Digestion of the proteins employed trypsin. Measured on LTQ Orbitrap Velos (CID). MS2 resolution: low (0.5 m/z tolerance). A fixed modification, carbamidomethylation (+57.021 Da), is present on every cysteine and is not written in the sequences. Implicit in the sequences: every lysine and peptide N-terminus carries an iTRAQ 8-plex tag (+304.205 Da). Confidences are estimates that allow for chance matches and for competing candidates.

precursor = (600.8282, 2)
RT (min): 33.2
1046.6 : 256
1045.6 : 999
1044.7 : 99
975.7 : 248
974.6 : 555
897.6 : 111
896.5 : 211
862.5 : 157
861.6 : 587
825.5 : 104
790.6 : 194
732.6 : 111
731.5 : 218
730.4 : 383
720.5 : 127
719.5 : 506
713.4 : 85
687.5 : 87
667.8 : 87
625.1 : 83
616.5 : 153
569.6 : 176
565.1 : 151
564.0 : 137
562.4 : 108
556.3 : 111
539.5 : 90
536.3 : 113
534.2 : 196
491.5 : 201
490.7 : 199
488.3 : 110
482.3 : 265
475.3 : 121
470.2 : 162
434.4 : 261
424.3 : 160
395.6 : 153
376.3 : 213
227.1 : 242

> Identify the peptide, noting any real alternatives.
AVEDAALAH
Certainty: secure

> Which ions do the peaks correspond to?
{"y2": 227.1, "y5": 482.3, "y8": 825.5, "b1": 376.3, "b2": 475.3, "b4": 719.5, "b5": 790.6, "b6": 861.6, "b7": 974.6, "b8": 1045.6, "b4 iso1": 720.5, "b6 iso1": 862.5, "b7 iso1": 975.7, "b8 iso1": 1046.6}

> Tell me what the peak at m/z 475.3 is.
The peak at m/z 475.3 is the ion b2, which here means the first 2 residues (AV), charge 1+.

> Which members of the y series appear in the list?
y2, y5 and y8.